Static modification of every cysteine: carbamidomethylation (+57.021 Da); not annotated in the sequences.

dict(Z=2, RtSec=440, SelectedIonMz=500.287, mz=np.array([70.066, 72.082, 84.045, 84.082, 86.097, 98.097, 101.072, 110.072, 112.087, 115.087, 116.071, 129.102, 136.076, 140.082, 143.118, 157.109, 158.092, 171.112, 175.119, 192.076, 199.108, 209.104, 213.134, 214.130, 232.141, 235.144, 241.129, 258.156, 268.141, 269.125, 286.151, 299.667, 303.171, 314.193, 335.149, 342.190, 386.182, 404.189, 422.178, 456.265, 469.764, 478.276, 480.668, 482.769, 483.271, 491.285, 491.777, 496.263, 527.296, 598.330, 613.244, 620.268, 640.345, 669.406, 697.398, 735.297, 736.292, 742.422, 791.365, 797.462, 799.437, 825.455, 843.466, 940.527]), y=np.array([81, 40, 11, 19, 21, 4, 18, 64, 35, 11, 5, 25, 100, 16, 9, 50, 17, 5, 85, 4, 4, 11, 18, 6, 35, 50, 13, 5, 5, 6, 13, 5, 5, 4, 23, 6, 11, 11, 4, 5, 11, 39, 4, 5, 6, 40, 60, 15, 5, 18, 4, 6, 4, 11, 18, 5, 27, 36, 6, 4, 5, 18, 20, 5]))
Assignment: RTPTAAVQR
Match confidence: almost certain
Mods: none; Elemental formula: C41H74N16O13; Theoretical neutral mass: 998.5621 Da; Explained intensity: 49%; Backbone bonds with an ion: 7 of 8; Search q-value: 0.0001; Species: Myxococcus xanthus
Annotation: y1 +R (175.119); y7 (742.422); y8 +T (843.466); b2 +RT (258.156); b4 +PT (456.265); b5 +A (527.296); b6 +A (598.330); b6++ (299.667); b7 +V (697.398); b8 +Q (825.455); y1-H2O (157.109); y1-NH3 (158.092); y2-NH3 (286.151); b2-NH3 (241.129); a7 (669.406); a8 (797.462); precursor-H2O++ (491.285); precursor-NH3++ (491.777); Imm-P (70.066); Imm-V (72.082); Imm-Q-NH3 (84.045); Imm-Q (101.072); Imm-R-NH3 (112.087)

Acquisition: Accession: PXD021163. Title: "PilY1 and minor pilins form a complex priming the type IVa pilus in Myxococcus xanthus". Species of origin: Myxococcus xanthus DK 1622. The sample: strain: DK1622 derivative. Cleavage enzyme: trypsin. MS/MS acquired on Q Exactive.